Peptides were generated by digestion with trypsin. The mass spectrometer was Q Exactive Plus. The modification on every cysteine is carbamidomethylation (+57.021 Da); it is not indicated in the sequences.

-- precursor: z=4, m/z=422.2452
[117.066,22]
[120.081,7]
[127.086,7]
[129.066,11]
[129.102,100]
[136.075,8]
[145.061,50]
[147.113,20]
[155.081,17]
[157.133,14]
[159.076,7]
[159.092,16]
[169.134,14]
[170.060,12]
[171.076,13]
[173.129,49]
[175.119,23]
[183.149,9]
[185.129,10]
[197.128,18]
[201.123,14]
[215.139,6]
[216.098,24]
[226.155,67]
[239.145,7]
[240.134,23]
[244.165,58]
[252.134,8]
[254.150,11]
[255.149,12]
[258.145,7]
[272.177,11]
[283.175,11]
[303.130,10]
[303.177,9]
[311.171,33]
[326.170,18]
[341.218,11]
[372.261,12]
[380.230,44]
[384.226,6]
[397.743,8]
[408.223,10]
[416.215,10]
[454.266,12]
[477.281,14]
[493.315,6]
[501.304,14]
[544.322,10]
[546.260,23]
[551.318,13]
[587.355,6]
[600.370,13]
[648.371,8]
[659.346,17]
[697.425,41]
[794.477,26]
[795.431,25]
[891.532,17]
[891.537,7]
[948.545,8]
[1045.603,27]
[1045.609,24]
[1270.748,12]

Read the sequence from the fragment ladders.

The 4+ precursor ion, m/z 422.2452, has neutral mass 1684.952 Da.

The y ladder begins at 19.018 (water plus a proton) and is read from the C-terminus:
y1 147.113: +128.095 = K
y2 244.165: +97.052 = P
y3 372.261: +128.096 = K
y4 501.304: +129.043 = E
y5 600.370: +99.066 = V
y6 697.425: +97.055 = P
y7 794.477: +97.052 = P
y8 891.532: +97.055 = P
y9 948.545: +57.013 = G
y10 1045.603: +97.058 = P
y12 1270.748: +225.145 = possibly K + P (order not shown)
Between the last y ion and the whole peptide (MH+): 415.21 = an open gap

b ladder, read from the N-terminal end, beginning with a proton (1.007):
b2 145.061: +144.054 = possibly G + S (order not shown)
b3 216.098: +71.037 = A
b4 303.130: +87.032 = S
b5 416.215: +113.085 = L/I
b? 795.431: +379.216 = an open gap

Result: [gap 144.054]ASL[gap 225.145]PGPPPVEKPK, incomplete where a mass is shown. Leu and Ile weigh the same, so both are written L.

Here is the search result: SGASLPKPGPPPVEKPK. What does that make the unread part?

144.054 Da is SG, whose residues add up to 144.053.
225.145 Da is PK, whose residues add up to 225.148.
Calculated mass 1684.951 Da; observed 1684.952 Da.

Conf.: almost certain, 99%
Peak labels: 117.066 a2; 129.102 y1-H2O; 145.061 b2; 147.113 y1; 216.098 b3; 226.155 y2-H2O; 244.165 y2; 252.134 int(PGP); 283.175 int(KPG); 303.130 b4; 326.170 int(PVE); 372.261 y3; 380.230 int(PKPG); 397.743 y7²⁺; 416.215 b5; 454.266 int(PVEK); 477.281 int(PKPGP); 501.304 y4; 551.318 int(PPVEK); 587.355 y11²⁺; 600.370 y5; 648.371 int(PPPVEK); 697.425 y6; 794.477 y7; 795.431 b9; 891.532 y8; 948.545 y9; 1045.603 y10; 1270.748 y12